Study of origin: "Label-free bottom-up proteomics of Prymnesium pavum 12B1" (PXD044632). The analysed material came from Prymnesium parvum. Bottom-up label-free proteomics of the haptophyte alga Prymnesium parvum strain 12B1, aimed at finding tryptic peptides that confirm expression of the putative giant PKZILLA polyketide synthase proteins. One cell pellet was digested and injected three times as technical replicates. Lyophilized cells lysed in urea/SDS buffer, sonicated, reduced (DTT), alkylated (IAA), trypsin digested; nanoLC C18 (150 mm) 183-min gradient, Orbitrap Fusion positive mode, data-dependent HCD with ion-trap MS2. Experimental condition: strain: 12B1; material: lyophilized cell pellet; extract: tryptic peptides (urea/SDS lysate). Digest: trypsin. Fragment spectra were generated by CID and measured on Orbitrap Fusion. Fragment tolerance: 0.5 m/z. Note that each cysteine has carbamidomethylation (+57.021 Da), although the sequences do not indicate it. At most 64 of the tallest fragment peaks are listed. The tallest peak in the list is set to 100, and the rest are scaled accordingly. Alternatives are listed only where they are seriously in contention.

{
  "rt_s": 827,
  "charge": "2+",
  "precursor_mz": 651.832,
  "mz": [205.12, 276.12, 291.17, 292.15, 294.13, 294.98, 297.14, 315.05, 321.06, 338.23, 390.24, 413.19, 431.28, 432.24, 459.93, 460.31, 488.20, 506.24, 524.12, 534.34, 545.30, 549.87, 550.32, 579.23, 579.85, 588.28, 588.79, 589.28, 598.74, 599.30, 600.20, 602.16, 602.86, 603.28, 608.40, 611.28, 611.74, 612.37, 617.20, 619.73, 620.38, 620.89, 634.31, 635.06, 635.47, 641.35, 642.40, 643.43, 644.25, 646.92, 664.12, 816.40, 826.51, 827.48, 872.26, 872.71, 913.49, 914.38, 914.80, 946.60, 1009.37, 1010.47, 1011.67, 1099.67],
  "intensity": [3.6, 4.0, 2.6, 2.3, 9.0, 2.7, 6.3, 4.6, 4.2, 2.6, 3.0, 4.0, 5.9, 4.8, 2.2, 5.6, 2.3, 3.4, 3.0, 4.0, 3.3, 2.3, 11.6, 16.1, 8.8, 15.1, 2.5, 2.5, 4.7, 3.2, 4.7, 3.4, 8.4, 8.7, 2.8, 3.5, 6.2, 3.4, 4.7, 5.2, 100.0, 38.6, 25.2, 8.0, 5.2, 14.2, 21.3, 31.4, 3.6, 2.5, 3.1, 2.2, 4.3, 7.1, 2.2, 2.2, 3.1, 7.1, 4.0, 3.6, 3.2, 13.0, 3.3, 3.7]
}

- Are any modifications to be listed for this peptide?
  Yes, report oxidation on M2.

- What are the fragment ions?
  - 294.13: y2
- 431.28: y3
- 641.35: y5
- 826.51: y7
- 913.49: y8
- 205.12: b2
- 390.24: b4
- 534.34: b6
- 1009.37: b10
- 579.23: b11++
- 276.12: y2-H2O
- 413.19: y3-H2O
- 634.31: a7

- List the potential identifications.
  GM(+15.99)GQSGKPLHFK (prob. 0.99)

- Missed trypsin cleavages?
  No site was missed.

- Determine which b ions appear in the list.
  b2, b4, b6, b10 and b11.